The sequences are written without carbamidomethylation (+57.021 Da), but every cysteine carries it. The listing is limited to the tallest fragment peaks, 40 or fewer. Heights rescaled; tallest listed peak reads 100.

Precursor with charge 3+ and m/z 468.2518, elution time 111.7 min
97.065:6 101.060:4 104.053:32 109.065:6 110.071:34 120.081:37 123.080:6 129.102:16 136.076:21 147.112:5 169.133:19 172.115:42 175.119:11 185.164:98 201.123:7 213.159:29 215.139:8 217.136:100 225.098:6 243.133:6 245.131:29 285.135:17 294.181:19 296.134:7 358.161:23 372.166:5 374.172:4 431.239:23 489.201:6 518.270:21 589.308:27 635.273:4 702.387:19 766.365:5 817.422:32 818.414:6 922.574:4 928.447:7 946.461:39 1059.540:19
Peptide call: VIMLEDLASHFK
Posterior probability: 0.99
Modifications: none
Elemental formula: C64H103N15O18S
From protein: DDRGK domain-containing protein 1 (MEDL_63397, A0A8S3VA47)
Measured neutral mass: 1401.734 Da
Residues the ladder does not order: V1-I2
Marked peaks: [(217.136, "IM-CO internal"), (185.164, "a2+"), (946.461, "y8+"), (120.081, "imm(F)"), (110.071, "imm(H)"), (817.422, "y7+"), (104.053, "imm(M)"), (245.131, "IM internal"), (213.159, "b2+"), (589.308, "y5+"), (431.239, "y3+"), (358.161, "LED internal"), (518.270, "y4+"), (294.181, "y2+"), (1059.540, "y9+"), (702.387, "y6+"), (285.135, "HF internal"), (129.102, "y1-H2O+"), (215.139, "LE-CO internal"), (296.134, "ASH internal"), (928.447, "y8-H2O+"), (489.201, "MLED internal"), (243.133, "LE internal"), (225.098, "SH internal"), (147.112, "y1+"), (372.166, "SHF internal"), (374.172, "MLE internal")]

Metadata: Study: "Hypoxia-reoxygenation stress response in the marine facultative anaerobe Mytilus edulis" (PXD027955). Sample organism: Mytilus edulis. The sample: material: digestive gland mitochondria; extract: phosphoprotein enrichment; treatment: hypoxia-reoxygenation (10 min anoxia, 15 min reoxygenation). Proteins were subjected to digestion with trypsin. The instrument in this experiment was Q Exactive.